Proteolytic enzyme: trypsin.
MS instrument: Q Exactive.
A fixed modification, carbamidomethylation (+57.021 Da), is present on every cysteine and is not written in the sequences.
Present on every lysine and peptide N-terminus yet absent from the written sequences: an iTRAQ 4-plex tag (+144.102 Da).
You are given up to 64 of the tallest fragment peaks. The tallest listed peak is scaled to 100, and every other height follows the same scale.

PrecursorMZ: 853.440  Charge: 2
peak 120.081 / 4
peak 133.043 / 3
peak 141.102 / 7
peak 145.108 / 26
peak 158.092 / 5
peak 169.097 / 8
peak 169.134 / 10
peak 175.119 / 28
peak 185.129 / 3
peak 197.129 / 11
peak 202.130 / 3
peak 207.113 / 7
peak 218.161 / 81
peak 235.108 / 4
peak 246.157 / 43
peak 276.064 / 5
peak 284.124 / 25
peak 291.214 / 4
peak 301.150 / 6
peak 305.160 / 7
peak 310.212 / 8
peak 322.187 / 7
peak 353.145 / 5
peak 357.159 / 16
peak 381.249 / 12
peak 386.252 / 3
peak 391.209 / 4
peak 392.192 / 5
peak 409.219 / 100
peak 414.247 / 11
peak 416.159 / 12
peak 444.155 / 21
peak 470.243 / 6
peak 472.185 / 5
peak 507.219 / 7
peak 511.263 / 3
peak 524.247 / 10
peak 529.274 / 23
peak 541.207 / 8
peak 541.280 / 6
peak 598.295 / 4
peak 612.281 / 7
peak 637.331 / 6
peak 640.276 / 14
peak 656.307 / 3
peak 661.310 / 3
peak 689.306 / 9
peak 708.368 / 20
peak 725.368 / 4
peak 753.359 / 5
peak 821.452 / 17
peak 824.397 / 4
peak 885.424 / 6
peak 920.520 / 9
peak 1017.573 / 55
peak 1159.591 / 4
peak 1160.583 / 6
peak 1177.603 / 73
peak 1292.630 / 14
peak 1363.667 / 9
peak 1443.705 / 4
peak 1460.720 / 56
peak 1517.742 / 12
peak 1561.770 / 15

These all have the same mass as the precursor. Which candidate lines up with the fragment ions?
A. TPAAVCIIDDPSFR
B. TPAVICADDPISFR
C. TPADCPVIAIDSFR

C, peptide TPADCPVIAIDSFR. Matching the b and y ions to the spectrum gives 8 for A, 8 for B and 18 for C.

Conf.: confident
Peak annotations: 175.119 is y1; 322.187 is y2; 409.219 is y3; 524.247 is y4; 637.331 is y5; 708.368 is y6; 821.452 is y7; 920.520 is y8; 1017.573 is y9; 1177.603 is y10; 1292.630 is y11; 1363.667 is y12; 1460.720 is y13; 246.157 is b1; 414.247 is b3; 529.274 is b4; 689.306 is b5; 885.424 is b7; 158.092 is y1-NH3; 305.160 is y2-NH3; 391.209 is y3-H2O; 392.192 is y3-NH3; 507.219 is y4-NH3; 1159.591 is y10-H2O; 1160.583 is y10-NH3; 1443.705 is y13-NH3; 511.263 is b4-H2O; 218.161 is a1; 386.252 is a3; 661.310 is a5; 141.102 is int PA-CO; 169.097 is int PA; 169.134 is int PV-CO; 185.129 is int IA; 197.129 is int PV; 207.113 is int SF-CO; 235.108 is int SF; 276.064 is int DC; 284.124 is int PAD; 310.212 is int PVI; 357.159 is int CPV; 381.249 is int PVIA; 444.155 is int PADC; 470.243 is int CPVI; 472.185 is int DCPV; 541.207 is int PADCP; 640.276 is int PADCPV; 120.081 is imm. F; 133.043 is imm. C(cam); 145.108 is cleaved tag